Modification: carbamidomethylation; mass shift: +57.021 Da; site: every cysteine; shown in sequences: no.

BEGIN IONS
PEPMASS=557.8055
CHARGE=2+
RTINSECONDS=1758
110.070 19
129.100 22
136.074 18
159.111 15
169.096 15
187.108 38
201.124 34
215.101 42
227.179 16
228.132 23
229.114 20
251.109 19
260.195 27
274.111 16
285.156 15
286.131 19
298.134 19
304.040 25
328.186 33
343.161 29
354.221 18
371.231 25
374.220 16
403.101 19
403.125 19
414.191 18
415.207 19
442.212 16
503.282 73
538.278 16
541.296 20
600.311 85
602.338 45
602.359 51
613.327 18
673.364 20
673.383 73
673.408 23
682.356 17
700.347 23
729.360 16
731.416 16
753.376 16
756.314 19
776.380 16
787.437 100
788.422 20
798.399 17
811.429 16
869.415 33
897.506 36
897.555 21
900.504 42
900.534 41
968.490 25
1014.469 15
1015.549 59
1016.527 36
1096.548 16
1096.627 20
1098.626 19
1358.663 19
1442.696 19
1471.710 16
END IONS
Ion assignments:
  260.195 y2
  503.282 y4
  602.359 y5
  673.383 y6
  787.437 y7
  900.504 y8
  1015.549 y9
  215.101 b2
  328.186 b3
  968.490 b9
  129.100 y1-H2O
  371.231 y3-H2O
  187.108 a2
  285.156 int(NAV)
  343.161 int(DLN)
Proposed sequence: VDLNAVNELK
Conf.: very strong
Mods: none
Precursor mass error: -5.9 ppm
Matched intensity: 38%
Bonds covered: 8 of 9
Residues the ladder does not order: N7-E8

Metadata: Organism of origin: Schistosoma haematobium. Sample details: strain: Egyptian strain. Enzymatic digestion was performed using trypsin. Analysis was carried out on TripleTOF 5600.